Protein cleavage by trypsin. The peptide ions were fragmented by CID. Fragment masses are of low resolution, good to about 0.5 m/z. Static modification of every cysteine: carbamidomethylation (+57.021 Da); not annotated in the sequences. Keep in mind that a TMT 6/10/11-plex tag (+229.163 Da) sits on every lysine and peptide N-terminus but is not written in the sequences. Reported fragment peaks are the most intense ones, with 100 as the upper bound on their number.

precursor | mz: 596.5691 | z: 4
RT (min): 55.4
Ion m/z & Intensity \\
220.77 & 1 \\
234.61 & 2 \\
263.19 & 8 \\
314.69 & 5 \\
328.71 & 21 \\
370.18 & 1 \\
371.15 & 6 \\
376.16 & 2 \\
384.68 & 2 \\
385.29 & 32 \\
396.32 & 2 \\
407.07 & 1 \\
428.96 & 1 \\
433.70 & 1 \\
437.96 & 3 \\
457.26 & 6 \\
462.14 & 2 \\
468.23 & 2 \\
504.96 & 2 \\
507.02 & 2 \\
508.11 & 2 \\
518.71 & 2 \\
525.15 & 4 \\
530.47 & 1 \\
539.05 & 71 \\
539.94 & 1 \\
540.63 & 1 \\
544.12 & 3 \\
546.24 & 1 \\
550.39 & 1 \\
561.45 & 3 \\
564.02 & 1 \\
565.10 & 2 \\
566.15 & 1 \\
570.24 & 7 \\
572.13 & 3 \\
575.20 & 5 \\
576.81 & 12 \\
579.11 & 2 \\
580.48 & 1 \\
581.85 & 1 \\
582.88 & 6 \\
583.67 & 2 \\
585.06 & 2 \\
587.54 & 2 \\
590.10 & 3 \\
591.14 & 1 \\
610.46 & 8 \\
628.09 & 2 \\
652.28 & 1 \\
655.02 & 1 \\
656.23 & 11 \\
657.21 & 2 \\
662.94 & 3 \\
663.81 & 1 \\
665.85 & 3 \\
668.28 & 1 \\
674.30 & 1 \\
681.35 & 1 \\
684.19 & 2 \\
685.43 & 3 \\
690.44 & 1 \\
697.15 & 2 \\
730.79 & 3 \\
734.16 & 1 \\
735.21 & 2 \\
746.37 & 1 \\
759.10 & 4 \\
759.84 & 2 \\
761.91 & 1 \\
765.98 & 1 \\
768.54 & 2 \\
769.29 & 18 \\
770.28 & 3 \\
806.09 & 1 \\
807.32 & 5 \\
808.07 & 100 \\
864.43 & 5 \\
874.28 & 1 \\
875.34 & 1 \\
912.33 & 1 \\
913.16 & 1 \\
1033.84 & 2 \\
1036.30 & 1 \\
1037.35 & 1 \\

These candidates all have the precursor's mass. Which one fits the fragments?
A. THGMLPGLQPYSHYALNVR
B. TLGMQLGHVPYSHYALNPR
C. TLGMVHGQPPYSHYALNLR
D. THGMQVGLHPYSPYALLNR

Candidate A, THGMLPGLQPYSHYALNVR. Series b and y, matched ions: 30 for A, 5 for B, 4 for C and 11 for D.

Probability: 0.99
Ion assignments:
- y5, 572.13
- y6, 735.21
- y10²⁺, 610.46
- y12²⁺, 730.79
- y14²⁺, 808.07
- y14³⁺, 539.05
- y15²⁺, 864.43
- y15³⁺, 576.81
- b3, 525.15
- b3²⁺, 263.19
- b4, 656.23
- b4²⁺, 328.71
- b5, 769.29
- b5²⁺, 385.29
- b7²⁺, 462.14
- b9²⁺, 582.88
- y3-NH3, 371.15
- b4 13C, 657.21
- b5 13C, 770.28